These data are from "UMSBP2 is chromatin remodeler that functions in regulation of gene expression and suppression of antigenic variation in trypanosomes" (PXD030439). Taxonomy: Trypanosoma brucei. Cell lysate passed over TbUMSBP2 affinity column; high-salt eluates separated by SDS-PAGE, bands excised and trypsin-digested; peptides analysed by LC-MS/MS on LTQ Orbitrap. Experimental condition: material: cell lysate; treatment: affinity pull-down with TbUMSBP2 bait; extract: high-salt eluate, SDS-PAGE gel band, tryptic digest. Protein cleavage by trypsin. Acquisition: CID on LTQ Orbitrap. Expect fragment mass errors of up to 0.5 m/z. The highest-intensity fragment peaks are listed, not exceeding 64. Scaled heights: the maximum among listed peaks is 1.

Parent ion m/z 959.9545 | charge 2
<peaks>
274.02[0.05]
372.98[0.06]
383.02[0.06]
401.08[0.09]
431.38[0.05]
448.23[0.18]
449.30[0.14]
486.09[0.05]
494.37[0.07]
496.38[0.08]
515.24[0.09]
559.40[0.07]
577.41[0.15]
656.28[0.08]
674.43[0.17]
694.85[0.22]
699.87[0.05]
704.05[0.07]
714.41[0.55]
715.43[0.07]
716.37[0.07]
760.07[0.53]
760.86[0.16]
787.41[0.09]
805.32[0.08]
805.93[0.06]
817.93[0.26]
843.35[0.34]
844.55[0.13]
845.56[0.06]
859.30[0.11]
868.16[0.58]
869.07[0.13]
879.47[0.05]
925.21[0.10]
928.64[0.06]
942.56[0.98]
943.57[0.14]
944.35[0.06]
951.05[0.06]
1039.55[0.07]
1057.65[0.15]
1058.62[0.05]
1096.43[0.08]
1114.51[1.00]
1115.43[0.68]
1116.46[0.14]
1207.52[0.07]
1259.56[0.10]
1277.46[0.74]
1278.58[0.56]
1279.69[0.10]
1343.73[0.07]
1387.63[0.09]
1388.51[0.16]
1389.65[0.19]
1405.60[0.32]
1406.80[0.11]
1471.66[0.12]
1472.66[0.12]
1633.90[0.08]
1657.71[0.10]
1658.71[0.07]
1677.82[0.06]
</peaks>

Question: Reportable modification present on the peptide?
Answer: None to report.

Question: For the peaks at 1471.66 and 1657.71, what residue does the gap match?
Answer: With a residue mass of 186.08, tryptophan (W) matches the gap of 186.05.

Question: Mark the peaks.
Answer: 1114.51 = y9 | 942.56 = y7 | 1277.46 = y10 | 1115.43 = y9 M+1 | 868.16 = y14 2+ | 1278.58 = y10 M+1 | 714.41 = y5 | 760.07 = y12 2+ | 843.35 = y6 | 1405.60 = y11 | 448.23 = y3 | 1388.51 = y11-NH3 | 1057.65 = y8 | 577.41 = y4 | 943.57 = y7 M+1 | 1472.66 = b13 M+1 | 1471.66 = b13 | 1406.80 = y11 M+1 | 1259.56 = y10-H2O | 1657.71 = b14 | 787.41 = b7-H2O | 401.08 = b4 | 1387.63 = y11-H2O | 496.38 = b5-H2O | 1633.90 = y13 | 805.32 = b7 | 1096.43 = y9-H2O | 559.40 = y4-H2O | 715.43 = y5 M+1 | 1039.55 = y8-H2O | 1658.71 = b14 M+1 | 951.05 = precursor-H2O 2+ | 383.02 = b4-H2O | 431.38 = y3-NH3

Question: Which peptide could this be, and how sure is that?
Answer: AITDIQYGDVEHEWSR [99%]

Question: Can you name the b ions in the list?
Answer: b4, b7, b13 and b14.